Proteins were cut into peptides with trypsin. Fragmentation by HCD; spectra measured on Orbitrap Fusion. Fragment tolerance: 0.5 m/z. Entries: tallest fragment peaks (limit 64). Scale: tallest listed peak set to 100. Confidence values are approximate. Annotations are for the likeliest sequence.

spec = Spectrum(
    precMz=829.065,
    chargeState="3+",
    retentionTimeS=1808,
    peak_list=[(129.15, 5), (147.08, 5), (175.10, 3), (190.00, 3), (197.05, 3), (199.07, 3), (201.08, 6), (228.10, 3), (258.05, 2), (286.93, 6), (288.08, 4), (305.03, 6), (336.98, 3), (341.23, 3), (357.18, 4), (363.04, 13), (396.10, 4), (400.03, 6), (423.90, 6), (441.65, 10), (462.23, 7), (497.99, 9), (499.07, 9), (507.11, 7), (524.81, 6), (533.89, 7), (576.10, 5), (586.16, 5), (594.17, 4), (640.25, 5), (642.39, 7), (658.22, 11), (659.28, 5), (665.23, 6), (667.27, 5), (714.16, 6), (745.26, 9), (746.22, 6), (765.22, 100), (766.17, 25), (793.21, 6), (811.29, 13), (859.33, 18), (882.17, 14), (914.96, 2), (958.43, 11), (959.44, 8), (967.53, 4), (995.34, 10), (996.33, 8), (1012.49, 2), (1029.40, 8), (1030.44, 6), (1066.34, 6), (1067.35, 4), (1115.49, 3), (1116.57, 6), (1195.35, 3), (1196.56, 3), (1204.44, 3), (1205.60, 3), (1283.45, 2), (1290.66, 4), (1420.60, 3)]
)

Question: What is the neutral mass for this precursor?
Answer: Neutral mass = 3 × (m/z − 1.00728) = 2484.173 Da.

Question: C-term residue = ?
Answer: Lysine (K)

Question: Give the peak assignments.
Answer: 147.08 is y1 | 363.04 is y3 | 462.23 is y4 | 658.22 is y6 | 745.26 is y7 | 859.33 is y8 | 958.43 is y9 | 1029.40 is y10 | 1116.57 is y11 | 1290.66 is y13 | 882.17 is b8 | 441.65 is b8++ | 995.34 is b9 | 497.99 is b9++ | 1066.34 is b10 | 1195.35 is b11 | 258.05 is y2-H2O | 640.25 is y6-H2O | 659.28 is y6 13C | 959.44 is y9 13C | 996.33 is b9 13C | 1030.44 is y10 13C | 1067.35 is b10 13C

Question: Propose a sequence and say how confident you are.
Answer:
1. VSHSQNDNIAESSSAVNSPVVSEK, 99%

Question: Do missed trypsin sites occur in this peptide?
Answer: Missed cleavages: none.

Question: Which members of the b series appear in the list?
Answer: b8, b9, b10 and b11.